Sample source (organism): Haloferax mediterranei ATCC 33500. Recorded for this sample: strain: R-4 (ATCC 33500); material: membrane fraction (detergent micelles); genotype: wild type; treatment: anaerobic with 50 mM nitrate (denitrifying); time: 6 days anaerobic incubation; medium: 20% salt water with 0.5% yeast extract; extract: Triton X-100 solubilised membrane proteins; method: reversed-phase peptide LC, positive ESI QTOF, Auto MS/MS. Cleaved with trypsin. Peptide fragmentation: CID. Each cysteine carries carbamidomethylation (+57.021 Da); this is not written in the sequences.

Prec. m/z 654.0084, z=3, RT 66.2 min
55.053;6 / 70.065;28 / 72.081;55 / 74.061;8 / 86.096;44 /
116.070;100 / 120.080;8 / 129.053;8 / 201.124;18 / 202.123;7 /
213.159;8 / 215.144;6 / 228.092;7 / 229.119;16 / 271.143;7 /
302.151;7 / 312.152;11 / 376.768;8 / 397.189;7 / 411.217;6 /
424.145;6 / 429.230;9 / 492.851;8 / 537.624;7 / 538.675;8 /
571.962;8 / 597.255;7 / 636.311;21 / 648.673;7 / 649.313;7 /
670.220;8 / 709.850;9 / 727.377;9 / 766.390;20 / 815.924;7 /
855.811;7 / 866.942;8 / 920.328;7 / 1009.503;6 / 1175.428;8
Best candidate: IDTVLFTGSAEVGHEVASK [strong]
Mods: none
Formula: C86H138N22O30
Calculated mass: 1958.9949 Da
Precursor mass error: +4.3 ppm
Protein match: Aldehyde dehydrogenase (putA, I3R3V2)
Species: Haloferax mediterranei
Observed mass: 1959.003 Da
Order not shown by the fragments: I1-D2, T7-V12, G13-S18
Matched peaks:
imm. V 72.081
y(1)^2 74.061
imm. L/I 86.096
imm. F 120.080
a(2) 201.124
int. VL 213.159
b(2) 229.119
b(3)-18 312.152
b(4)-18 411.217
b(4) 429.230
y(13)^2 636.311
y(14)^2 709.850
y(7) 727.377
y(15)^2 766.390
y(16)^2 815.924
y(10)-17 1009.503